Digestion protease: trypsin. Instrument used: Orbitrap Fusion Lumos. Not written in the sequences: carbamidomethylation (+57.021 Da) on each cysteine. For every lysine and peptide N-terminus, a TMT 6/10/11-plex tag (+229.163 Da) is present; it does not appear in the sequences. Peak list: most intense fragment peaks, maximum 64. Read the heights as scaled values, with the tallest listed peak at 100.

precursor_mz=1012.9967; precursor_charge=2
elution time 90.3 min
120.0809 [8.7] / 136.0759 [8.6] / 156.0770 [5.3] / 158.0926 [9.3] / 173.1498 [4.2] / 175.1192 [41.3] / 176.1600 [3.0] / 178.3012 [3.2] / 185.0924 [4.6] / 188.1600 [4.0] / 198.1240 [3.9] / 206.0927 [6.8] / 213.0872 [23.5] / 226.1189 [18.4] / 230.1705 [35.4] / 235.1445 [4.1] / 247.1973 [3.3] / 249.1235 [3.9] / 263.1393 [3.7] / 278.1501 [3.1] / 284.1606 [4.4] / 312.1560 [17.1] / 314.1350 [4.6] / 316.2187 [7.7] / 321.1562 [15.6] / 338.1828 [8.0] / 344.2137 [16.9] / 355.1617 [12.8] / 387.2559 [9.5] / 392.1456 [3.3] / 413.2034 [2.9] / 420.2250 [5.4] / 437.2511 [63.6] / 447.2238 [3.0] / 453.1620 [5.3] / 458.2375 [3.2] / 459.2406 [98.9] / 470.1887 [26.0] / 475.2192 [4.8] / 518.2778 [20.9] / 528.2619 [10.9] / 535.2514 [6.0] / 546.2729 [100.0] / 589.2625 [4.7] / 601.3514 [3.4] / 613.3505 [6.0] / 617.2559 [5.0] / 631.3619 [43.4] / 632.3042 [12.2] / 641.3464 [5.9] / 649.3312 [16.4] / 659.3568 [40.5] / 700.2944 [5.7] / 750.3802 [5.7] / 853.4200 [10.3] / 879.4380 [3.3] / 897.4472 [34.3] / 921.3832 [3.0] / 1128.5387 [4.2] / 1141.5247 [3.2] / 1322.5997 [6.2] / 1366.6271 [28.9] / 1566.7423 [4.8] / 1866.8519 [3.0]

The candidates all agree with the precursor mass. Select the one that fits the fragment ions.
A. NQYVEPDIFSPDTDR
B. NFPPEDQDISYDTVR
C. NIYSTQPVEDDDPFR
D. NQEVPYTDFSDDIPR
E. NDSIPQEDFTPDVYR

E

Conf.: secure, 99%
Ion assignments: 120.0809 [F immonium] | 136.0759 [Y immonium] | 158.0926 [y1-NH3] | 175.1192 [y1] | 185.0924 [internal-PD-CO] | 198.1240 [internal-PQ-CO] | 213.0872 [internal-PD] | 226.1189 [internal-PQ] | 230.1705 [cleaved tag] | 235.1445 [internal-VY-CO] | 249.1235 [internal-FT] | 263.1393 [internal-VY] | 312.1560 [internal-PDV] | 314.1350 [internal-TPD] | 316.2187 [a1] | 321.1562 [y2-NH3] | 338.1828 [y2] | 344.2137 [b1] | 355.1617 [internal-PQE] | 392.1456 [internal-EDF] | 413.2034 [internal-DSIP] | 420.2250 [y3-NH3] | 437.2511 [y3] | 459.2406 [b2] | 470.1887 [internal-PQED] | 475.2192 [internal-PDVY] | 518.2778 [a3] | 528.2619 [b3-H2O] | 535.2514 [y4-NH3] | 546.2729 [b3] | 617.2559 [internal-PQEDF] | 631.3619 [a4] | 632.3042 [y5-NH3] | 641.3464 [b4-H2O] | 649.3312 [y5] | 659.3568 [b4] | 750.3802 [y6] | 879.4380 [y7-H2O] | 897.4472 [y7] | 1128.5387 [b8] | 1141.5247 [y9] | 1366.6271 [y11] | 1566.7423 [y13]